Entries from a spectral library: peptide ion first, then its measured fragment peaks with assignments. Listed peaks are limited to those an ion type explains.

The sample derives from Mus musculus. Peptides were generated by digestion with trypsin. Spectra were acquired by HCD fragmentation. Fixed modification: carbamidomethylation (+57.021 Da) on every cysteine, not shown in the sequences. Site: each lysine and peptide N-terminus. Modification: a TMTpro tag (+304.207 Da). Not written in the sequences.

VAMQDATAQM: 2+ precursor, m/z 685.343
145.097: 17 = int(AT-CO)
150.058: 13 = y1
155.082: 11 = int(AT-H2O)
173.092: 21 = int(AT)
200.103: 30 = int(AQ)
244.093: 31 = int(QD)
260.106: 81 = y2-H2O
261.090: 53 = y2-NH3
270.109: 31 = int(DAT-H2O)
278.117: 26 = y2
288.119: 5 = int(DAT)
301.151: 7 = int(TAQ)
305.214: 4 = cleaved tag
332.128: 9 = y3-NH3
349.154: 5 = y3
375.133: 16 = int(MQD)
376.288: 8 = a1
404.283: 49 = b1
446.171: 6 = int(AMQD)
475.320: 91 = b2
578.366: 5 = a3
606.361: 100 = b3
706.425: 5 = a4
734.419: 72 = b4
832.420: 6 = b5-NH3
849.446: 96 = b5
892.489: 6 = a6
920.484: 70 = b6
993.536: 9 = a7
1003.521: 29 = b7-H2O
1021.531: 59 = b7
1064.573: 5 = a8
1074.558: 25 = b8-H2O
1092.568: 32 = b8
Chance of being right: 99%

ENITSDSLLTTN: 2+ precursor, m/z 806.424
175.107: 16 = int(TT-CO)
185.092: 19 = int(TT-H2O)
197.128: 7 = int(IT-H2O)
203.066: 8 = int(SD)
203.102: 25 = int(TT)
215.139: 10 = int(IT)
216.098: 8 = y2-H2O
217.082: 10 = y2-NH3
234.108: 42 = y2
272.087: 26 = int(SDS-H2O)
286.103: 5 = int(TSD-H2O)
290.098: 9 = int(SDS)
304.114: 10 = int(TSD)
305.214: 5 = cleaved tag
317.146: 9 = y3-H2O
335.156: 9 = y3
391.146: 5 = int(TSDS)
434.256: 12 = b1
548.299: 28 = b2
633.389: 11 = a3
661.384: 79 = b3
744.421: 8 = b4-H2O
762.431: 64 = b4
849.464: 20 = b5
964.489: 52 = b6
1023.531: 5 = a7
1033.511: 85 = b7-H2O
1051.521: 100 = b7
1136.609: 19 = a8
1146.595: 32 = b8-H2O
1164.606: 81 = b8
1277.690: 51 = b9
1360.725: 6 = b10-H2O
1378.740: 6 = b10
Chance of being right: 99%